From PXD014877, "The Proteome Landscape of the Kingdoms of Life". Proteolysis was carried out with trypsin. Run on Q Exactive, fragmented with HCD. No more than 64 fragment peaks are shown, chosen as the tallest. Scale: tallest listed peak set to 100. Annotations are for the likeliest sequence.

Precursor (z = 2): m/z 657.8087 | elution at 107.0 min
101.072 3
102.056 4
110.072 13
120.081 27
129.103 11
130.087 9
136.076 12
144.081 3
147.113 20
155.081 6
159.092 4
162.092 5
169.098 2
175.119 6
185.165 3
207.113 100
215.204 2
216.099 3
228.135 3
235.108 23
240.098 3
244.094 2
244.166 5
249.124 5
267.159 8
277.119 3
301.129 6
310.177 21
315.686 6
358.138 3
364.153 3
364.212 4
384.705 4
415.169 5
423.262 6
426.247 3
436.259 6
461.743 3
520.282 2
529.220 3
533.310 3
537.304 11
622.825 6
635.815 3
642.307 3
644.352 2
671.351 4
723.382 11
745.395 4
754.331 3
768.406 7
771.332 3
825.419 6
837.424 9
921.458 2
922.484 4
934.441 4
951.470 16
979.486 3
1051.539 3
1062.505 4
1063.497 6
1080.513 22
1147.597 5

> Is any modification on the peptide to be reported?
No, none.

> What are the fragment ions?
* 147.113 = y_1 +K
* 310.177 = y_2 +Y
* 423.262 = y_3 +I
* 537.304 = y_4 +N
* 723.382 = y_5 +W
* 837.424 = y_6 +N
* 951.470 = y_7 +N
* 1080.513 = y_8 +E
* 235.108 = b_2 +SF
* 364.153 = b_3 +E
* 129.103 = y_1-H2O
* 130.087 = y_1-NH3
* 520.282 = y_4-NH3
* 934.441 = y_7-NH3
* 1062.505 = y_8-H2O
* 207.113 = a_2
* 216.099 = internal EN-CO
* 228.135 = internal NI
* 244.094 = internal EN
* 249.124 = internal FE-CO
* 277.119 = internal FE
* 301.129 = internal NW
* 358.138 = internal ENN
* 529.220 = internal NNWN
* 102.056 = imm(E)
* 120.081 = imm(F)
* 136.076 = imm(Y)
* 159.092 = imm(W)

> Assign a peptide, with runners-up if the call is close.
SFENNWNIYK
Conf.: very high, 99%

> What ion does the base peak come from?
The peak at m/z 207.113 is the ion a_2, which here means the first 2 residues (SF), charge 1+, minus CO.

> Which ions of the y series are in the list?
y1, y2, y3, y4, y5, y6, y7 and y8.